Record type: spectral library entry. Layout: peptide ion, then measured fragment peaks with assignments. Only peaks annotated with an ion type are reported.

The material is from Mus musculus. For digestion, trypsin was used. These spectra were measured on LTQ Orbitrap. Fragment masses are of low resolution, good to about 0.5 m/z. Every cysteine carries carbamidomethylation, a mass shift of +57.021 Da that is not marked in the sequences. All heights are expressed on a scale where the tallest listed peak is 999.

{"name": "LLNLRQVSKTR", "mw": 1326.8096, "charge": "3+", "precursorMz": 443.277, "peaks": [[199.13, 88, "a2"], [227.10, 38, "b2"], [367.99, 26, "y9 3+"], [405.57, 94, "y10 3+"], [491.29, 71, "y4"], [492.36, 16, "y4 isotope"], [494.50, 71, "y8 2+"], [551.58, 999, "y9 2+"], [608.13, 231, "y10 2+"]]}
Probability correct: 0.99

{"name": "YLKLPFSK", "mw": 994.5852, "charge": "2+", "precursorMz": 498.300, "peaks": [[249.16, 503, "a2"], [277.16, 162, "b2"], [360.29, 281, "y6 2+"], [381.27, 47, "y3"], [478.31, 393, "y4"], [489.11, 356, "precursor-H2O 2+"], [518.45, 235, "b4"], [573.40, 55, "y5-H2O"], [591.45, 490, "y5"], [592.46, 131, "y5 isotope"], [701.61, 68, "y6-H2O"], [719.58, 999, "y6"], [720.54, 419, "y6 isotope"], [734.55, 62, "a6"], [762.56, 50, "b6"], [849.66, 47, "b7"]]}
Probability correct: 0.99

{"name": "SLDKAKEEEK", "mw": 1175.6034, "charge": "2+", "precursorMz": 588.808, "peaks": [[201.03, 35, "b2"], [276.10, 125, "y2"], [316.18, 49, "b3"], [387.19, 89, "y3-H2O"], [405.22, 48, "y3"], [431.31, 239, "y7 2+"], [444.23, 44, "b4"], [480.02, 118, "y8-H2O 2+"], [488.93, 353, "y8 2+"], [497.31, 68, "b5-H2O"], [515.40, 142, "b5"], [534.25, 109, "y4"], [545.31, 63, "y9 2+"], [580.02, 999, "precursor-H2O 2+"], [643.43, 55, "b6"], [662.37, 160, "y5"], [663.39, 45, "y5 isotope"], [715.39, 84, "y6-H2O"], [733.42, 326, "y6"], [734.39, 105, "y6 isotope"], [754.45, 74, "b7-H2O"], [772.41, 63, "b7"], [861.49, 137, "y7"], [862.45, 37, "y7 isotope"], [883.51, 36, "b8-H2O"], [901.49, 294, "b8"], [902.51, 120, "b8 isotope"], [958.56, 33, "y8-H2O"], [976.53, 160, "y8"], [977.56, 65, "y8 isotope"], [1012.64, 29, "b9-H2O"], [1030.56, 189, "b9"], [1031.58, 80, "b9 isotope"]]}
Probability correct: 0.99